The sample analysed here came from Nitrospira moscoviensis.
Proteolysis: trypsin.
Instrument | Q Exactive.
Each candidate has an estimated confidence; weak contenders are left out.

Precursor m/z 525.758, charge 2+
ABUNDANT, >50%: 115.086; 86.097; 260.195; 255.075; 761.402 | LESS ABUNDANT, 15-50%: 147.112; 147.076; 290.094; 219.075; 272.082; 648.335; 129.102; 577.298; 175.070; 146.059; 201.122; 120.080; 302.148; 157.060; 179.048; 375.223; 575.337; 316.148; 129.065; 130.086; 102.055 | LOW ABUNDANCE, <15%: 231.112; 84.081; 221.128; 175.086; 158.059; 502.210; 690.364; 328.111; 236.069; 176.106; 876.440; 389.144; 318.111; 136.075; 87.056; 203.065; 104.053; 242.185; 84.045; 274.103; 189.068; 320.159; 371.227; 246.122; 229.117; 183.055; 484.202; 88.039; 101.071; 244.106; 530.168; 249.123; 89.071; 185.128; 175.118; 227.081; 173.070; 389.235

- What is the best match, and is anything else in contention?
  SSDLAGMELK
Probability correct: 99%

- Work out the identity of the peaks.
  84.045,immonium E-H2O
84.081,immonium K-NH3
86.097,immonium L/I
88.039,immonium D
102.055,immonium E
104.053,immonium M
129.102,y1-H2O
130.086,y1-NH3
147.076,a2
147.112,y1
157.060,b2-H2O
175.070,b2
242.185,y2-H2O
260.195,y2
290.094,b3
316.148,internal-SDL
318.111,internal-GME
371.227,y3-H2O
389.144,internal-AGME
389.235,y3
577.298,y5
648.335,y6
876.440,y8

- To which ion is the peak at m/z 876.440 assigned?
  m/z 876.440 is labelled y8, which refers to the last 8 residues (DLAGMELK), charge 1+.

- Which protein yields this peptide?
  Putative ATPase, AAA family (NITMOv2_0800, A0A0K2G8G9), residues 178 to 187.

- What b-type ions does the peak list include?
  b2 and b3.